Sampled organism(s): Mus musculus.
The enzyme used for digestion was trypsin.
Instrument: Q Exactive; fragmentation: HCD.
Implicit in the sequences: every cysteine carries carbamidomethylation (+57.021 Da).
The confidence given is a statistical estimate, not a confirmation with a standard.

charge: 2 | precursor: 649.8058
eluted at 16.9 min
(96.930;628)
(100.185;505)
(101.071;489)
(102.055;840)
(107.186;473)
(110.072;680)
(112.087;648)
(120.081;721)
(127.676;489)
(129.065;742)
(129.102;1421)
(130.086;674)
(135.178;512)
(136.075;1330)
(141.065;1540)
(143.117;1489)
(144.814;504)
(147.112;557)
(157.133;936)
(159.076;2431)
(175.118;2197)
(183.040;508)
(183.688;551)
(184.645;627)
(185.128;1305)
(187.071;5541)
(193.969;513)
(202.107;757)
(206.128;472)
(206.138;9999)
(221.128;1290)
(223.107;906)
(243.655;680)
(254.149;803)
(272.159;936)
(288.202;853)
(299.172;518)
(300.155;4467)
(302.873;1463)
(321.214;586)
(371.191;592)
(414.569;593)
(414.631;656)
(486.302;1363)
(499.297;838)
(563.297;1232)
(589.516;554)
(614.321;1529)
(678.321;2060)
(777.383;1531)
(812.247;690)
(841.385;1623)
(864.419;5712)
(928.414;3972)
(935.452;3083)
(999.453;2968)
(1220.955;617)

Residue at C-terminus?
It is arginine (R).

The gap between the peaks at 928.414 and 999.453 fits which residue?
That is a gap of 71.039, so it matches alanine (A) (residue mass 71.037).

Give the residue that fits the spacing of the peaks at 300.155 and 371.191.
The interval measures 71.036 and matches alanine (A), residue mass 71.037.

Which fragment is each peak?
m/z 175.12: y1 +R
m/z 288.20: y2 +L
m/z 563.30: y4 +M[Oxidation]Q
m/z 678.32: y5 +D
m/z 841.39: y6 +Y
m/z 928.41: y7 +S
m/z 999.45: y8 +A
m/z 187.07: b2 +GE
m/z 300.16: b3 +L
m/z 371.19: b4 +A
m/z 499.30: y4-CH4SO
m/z 614.32: y5-CH4SO
m/z 777.38: y6-CH4SO
m/z 864.42: y7-CH4SO
m/z 935.45: y8-CH4SO
m/z 159.08: a2
m/z 272.16: a3
m/z 101.07: Q immonium
m/z 102.06: E immonium
m/z 112.09: R-NH3 immonium
m/z 136.08: Y immonium

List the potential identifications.
1) GELASYDM[Oxidation]QLR, probability 99%

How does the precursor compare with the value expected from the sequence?
Theory gives m/z 649.8059; the error is then -0.2 ppm.

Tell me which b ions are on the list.
b2, b3 and b4.